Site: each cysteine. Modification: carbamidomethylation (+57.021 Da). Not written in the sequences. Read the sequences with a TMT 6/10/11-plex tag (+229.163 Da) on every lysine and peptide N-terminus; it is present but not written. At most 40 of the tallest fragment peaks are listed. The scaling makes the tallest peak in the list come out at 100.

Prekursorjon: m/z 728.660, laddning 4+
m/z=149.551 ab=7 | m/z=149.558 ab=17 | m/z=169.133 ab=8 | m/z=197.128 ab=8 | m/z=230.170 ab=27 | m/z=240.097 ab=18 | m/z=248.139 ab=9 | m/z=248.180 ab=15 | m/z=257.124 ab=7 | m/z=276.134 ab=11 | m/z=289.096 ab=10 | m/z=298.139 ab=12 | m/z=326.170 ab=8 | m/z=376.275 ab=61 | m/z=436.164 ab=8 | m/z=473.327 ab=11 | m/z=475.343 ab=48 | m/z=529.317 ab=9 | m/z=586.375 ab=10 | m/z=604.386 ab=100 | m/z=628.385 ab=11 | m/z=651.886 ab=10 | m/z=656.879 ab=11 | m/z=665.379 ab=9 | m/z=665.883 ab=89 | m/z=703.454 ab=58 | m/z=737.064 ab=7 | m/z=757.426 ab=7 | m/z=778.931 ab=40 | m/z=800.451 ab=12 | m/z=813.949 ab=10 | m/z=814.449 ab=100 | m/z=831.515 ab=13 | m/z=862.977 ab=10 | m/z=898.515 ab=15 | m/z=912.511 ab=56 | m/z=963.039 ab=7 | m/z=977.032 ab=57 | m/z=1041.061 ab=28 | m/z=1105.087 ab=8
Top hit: VEAVEESKPEAPVEQQVEVK, probability 99%
PTMs: only the fixed ones; Theoretical neutral mass: 2910.6159 Da; Explained intensity: 82%; Backbone bonds with an ion: 14 of 19; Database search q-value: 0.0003
Assignments:
376.275: y1
475.343: y2
604.386: y3
703.454: y4
831.515: y5
529.317: b3
628.385: b4
757.426: b5
665.883: b8++
778.931: b10++
814.449: b11++
862.977: b12++
912.511: b13++
977.032: b14++
1041.061: b15++
1105.087: b16++
586.375: y3-H2O
656.879: b8-H2O++
169.133: int PV-CO
197.128: int PV
257.124: int QQ
298.139: int PEA
326.170: int PVE
230.170: whole tag

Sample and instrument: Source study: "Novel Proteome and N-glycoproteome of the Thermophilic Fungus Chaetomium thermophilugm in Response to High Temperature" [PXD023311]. The biological source of the sample is Thermochaetoides thermophila. Sample details: strain: CGMCC 3.17990; material: mycelium; medium: CCM medium; time: 3 days growth; temperature: 30, 50 and 55 °C mixed in one TMT set; fraction: 6. Protease for the digest: trypsin. Which instrument and fragmentation? Q Exactive Plus and HCD.